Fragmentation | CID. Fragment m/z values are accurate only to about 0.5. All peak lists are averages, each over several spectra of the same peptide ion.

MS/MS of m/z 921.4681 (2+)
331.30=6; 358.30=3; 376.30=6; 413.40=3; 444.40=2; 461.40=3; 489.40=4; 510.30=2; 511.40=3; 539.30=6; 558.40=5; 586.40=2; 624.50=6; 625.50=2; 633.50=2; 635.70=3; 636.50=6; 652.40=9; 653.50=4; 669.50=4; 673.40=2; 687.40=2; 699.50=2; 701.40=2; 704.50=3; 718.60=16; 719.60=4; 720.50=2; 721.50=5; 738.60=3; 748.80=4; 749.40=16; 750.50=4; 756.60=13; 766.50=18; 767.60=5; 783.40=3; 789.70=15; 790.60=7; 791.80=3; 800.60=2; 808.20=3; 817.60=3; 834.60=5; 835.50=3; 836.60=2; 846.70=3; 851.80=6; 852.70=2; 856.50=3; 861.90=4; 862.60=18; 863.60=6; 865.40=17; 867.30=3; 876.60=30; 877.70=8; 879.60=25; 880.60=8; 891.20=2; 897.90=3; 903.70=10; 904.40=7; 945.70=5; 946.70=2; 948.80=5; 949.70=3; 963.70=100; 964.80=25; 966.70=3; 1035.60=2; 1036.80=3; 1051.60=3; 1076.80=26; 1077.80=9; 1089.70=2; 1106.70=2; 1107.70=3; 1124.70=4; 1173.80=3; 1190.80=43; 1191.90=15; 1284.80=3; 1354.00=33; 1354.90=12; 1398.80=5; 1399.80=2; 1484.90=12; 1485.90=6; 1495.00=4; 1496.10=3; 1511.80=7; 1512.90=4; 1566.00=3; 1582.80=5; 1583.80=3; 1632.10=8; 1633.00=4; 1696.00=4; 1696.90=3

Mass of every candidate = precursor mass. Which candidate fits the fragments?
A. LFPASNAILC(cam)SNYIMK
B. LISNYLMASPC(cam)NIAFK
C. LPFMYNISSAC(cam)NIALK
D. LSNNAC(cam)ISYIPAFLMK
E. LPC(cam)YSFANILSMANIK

Candidate C.

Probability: 99%
Marked peaks: 358.30 is b3; 444.40 is y4; 461.40 is a4; 489.40 is b4; 624.50 is a5; 652.40 is b5; 653.50 is b5 M+1; 718.60 is y6; 719.60 is y6 M+1; 738.60 is a6; 749.40 is b6-NH3; 750.50 is b6-NH3 M+1; 766.50 is b6; 767.60 is b6 M+1; 789.70 is y7; 790.60 is y7 M+1; 862.60 is b7-NH3; 863.60 is b7-NH3 M+1; 865.40 is y15 2+; 876.60 is y8; 877.70 is y8 M+1; 879.60 is b7; 880.60 is b7 M+1; 945.70 is y9-H2O; 963.70 is y9; 964.80 is y9 M+1; 966.70 is b8; 1035.60 is b9-H2O; 1076.80 is y10; 1077.80 is y10 M+1; 1106.70 is b10-H2O; 1107.70 is b10-NH3; 1124.70 is b10; 1173.80 is y11-NH3; 1190.80 is y11; 1191.90 is y11 M+1; 1284.80 is b11; 1354.00 is y12; 1354.90 is y12 M+1; 1398.80 is b12; 1399.80 is b12 M+1; 1484.90 is y13; 1485.90 is y13 M+1; 1511.80 is b13; 1512.90 is b13 M+1; 1696.00 is b15; 1696.90 is b15 M+1